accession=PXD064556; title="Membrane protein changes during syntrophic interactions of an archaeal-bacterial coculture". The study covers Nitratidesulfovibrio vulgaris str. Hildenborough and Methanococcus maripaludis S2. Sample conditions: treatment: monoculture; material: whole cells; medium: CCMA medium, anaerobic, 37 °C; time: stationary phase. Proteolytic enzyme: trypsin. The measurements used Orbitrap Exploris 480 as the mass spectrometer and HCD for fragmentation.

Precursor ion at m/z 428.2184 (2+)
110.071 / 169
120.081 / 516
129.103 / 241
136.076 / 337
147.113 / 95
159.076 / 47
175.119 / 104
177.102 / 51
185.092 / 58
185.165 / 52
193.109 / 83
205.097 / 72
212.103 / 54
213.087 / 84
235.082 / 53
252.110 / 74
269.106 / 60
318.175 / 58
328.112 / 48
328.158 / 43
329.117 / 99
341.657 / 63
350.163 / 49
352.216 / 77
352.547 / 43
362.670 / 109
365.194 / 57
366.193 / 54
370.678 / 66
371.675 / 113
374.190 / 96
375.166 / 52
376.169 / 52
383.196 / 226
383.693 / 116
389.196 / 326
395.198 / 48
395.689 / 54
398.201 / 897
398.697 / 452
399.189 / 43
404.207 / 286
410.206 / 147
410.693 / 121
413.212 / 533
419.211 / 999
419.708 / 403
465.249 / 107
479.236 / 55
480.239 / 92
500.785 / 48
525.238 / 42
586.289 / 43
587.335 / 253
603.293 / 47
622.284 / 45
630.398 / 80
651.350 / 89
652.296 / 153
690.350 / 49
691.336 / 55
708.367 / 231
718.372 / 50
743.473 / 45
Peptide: FGSVFNGK (prob. 90%)
Molecular formula: C40H58N10O11 | Calculated mass: 854.4287 Da | Matched intensity: 33% | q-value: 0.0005 | Measured neutral mass: 854.422 Da
Ions assigned:
immonium F 120.081
y1-H2O 129.103
y1 147.113
a2 177.102
b2 205.097
y3 318.175
prec-H2O++ 419.211
prec-NH3++ 419.708
y4 465.249
y6 651.350
b6 652.296
y7-H2O 690.350
y7-NH3 691.336
y7 708.367